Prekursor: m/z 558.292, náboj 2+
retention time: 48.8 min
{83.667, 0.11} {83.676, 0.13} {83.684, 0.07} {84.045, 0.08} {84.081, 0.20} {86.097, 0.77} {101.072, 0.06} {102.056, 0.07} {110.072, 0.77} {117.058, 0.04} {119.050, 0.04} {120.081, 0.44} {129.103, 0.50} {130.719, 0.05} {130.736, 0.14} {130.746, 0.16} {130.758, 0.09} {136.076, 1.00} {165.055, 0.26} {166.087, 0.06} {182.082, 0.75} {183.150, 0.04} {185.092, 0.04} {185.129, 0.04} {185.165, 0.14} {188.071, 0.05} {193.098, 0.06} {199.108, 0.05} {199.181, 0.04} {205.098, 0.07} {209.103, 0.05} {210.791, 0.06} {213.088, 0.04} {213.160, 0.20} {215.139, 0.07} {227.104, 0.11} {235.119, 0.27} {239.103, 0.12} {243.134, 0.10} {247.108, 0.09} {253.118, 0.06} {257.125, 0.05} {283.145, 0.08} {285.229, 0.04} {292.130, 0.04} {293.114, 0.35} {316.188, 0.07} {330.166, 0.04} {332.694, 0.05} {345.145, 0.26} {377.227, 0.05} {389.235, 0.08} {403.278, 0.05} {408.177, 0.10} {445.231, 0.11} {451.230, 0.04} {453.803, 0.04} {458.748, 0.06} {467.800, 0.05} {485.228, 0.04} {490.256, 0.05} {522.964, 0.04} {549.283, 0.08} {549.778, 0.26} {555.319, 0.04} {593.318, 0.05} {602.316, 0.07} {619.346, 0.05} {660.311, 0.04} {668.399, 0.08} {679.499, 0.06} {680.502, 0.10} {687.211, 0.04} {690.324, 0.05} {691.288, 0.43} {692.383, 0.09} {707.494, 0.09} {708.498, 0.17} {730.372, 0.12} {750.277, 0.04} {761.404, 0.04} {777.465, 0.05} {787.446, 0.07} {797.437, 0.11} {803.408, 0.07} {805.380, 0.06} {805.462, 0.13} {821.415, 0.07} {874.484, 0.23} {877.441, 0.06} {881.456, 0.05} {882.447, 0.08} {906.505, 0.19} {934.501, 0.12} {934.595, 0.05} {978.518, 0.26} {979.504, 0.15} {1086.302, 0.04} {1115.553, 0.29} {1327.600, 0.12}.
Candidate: HPSKELLEY, near certain, 98%
Modified residues: none | Elemental formula: C51H78N12O16 | Theoretical neutral mass: 1114.5659 Da | Share of listed intensity explained: 43% | Cleavages seen: 4 of 8 | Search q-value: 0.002 | Protein: Coiled-coil domain-containing protein 77 (CCDC77, Q9BR77) | Position in protein: 53-61 | Species: Homo sapiens | Observed mass: 1114.569 Da | Order taken from the database: S3-L7
Ions assigned: Imm-E-H2O 84.05; Imm-K-NH3 84.08; Imm-L/I 86.10; Imm-E 102.06; Imm-H 110.07; Imm-Y 136.08; y1 182.08; b2 235.12; y2-H2O 293.11; b8-H2O++ 458.75; precursor-H2O++ 549.28; precursor-NH3++ 549.78; int(PSKEL) 555.32; int(PSKELL) 668.40; a7 777.47; b7-H2O 787.45; b7 805.46; y7 881.46; a8 906.51; b8 934.50; y8 978.52

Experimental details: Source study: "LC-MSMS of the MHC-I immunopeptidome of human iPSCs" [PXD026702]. The biological source of the sample is Homo sapiens. Undigested sample; no protease applied. MS instrument: Q Exactive HF.